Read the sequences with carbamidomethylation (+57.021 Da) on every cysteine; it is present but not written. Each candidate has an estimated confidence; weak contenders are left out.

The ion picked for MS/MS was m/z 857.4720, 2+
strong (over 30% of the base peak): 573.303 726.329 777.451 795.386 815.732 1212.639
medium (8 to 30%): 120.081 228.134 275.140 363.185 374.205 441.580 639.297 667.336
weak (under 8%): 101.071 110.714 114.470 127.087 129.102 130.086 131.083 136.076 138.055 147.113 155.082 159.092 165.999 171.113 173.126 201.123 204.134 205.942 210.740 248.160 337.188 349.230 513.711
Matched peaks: 101.071 -> immonium Q, 120.081 -> immonium F, 129.102 -> y1-H2O, 130.086 -> y1-NH3, 136.076 -> immonium Y, 147.113 -> y1, 204.134 -> y2, 228.134 -> AVG internal, 275.140 -> b2, 374.205 -> b3, 573.303 -> b5, 777.451 -> y7
Peptide: (+27.99)-FVVQAAVGHPLTVYGK
Confidence: 40%
Neutral mass: 1712.929 Da

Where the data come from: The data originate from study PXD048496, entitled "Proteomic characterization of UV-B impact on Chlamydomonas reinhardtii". The sample under study is from Chlamydomonas reinhardtii. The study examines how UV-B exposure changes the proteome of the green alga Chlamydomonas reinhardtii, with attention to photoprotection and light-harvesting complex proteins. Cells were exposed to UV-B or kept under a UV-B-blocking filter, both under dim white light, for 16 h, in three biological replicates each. The sample: material: cells, membrane-enriched pellet; treatment: control (UV-B blocked); time: 16 h; medium: High Salt Medium. Digestion was done with trypsin. The mass spectrometer was Q Exactive HF.